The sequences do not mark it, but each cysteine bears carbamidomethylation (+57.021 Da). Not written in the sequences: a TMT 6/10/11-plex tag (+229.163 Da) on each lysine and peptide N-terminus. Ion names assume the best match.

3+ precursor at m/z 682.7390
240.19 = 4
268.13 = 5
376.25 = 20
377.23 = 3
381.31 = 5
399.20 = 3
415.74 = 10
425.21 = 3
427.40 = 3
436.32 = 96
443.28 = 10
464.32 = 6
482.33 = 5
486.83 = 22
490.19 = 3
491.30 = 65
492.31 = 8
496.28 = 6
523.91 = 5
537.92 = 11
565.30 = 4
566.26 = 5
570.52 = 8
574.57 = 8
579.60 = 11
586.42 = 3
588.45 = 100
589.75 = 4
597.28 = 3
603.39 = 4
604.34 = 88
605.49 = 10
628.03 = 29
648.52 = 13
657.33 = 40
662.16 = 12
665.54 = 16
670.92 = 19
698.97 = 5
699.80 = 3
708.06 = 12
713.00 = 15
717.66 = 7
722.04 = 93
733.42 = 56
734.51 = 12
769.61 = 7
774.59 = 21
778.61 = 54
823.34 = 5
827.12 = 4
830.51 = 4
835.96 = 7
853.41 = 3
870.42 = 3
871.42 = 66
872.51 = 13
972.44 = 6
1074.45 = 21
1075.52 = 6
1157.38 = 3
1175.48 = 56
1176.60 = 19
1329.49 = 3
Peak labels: 588.45 b8++ | 436.32 y6++ | 722.04 b11++ | 604.34 y3 | 871.42 y6 | 491.30 y2 | 1175.48 b8 | 733.42 b4 | 778.61 b12++ | 657.33 y10++ | 628.03 b9-H2O++ | 486.83 y7++ | 774.59 y5 | 1074.45 b7 | 376.25 y1 | 1176.60 b8 M+1 | 665.54 b10++ | 713.00 b11-H2O++ | 648.52 y10-H2O++ | 872.51 y6 M+1 | 734.51 b4 M+1 | 537.92 b7++ | 579.60 b8-H2O++ | 415.74 b5++ | 605.49 y3 M+1 | 492.31 y2 M+1 | 570.52 b3 | 835.96 b13++ | 769.61 b12-H2O++ | 972.44 y7 | 1075.52 b7 M+1 | 827.12 b13-H2O++ | 830.51 b5 | 586.42 y3-H2O | 377.23 y1 M+1 | 853.41 y6-H2O
Matches:
1) LLNYPPFTPGILDK (almost certain)
PTMs: only the fixed ones | Chemical formula: C93[13C]8H158N18[15N]2O24 | Monoisotopic mass: 2045.1967 Da | Matched intensity: 87% | Cleavages seen: 10 of 13 | Species: Mus musculus

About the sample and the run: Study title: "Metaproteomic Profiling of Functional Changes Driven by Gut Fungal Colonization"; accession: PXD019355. Sample origin: Mus musculus. Jejunal tissue lysed by bead-beating, trypsin digested, TMT 6-plex labelled, C18 nanoLC 120 min gradient, Orbitrap Fusion Lumos with MS2 and MS3 (SPS) acquisition. Digestion was done with trypsin. Peptides were fragmented with CID and the spectra were recorded on Orbitrap Fusion Lumos. The fragment scans are low resolution (about ±0.5 m/z).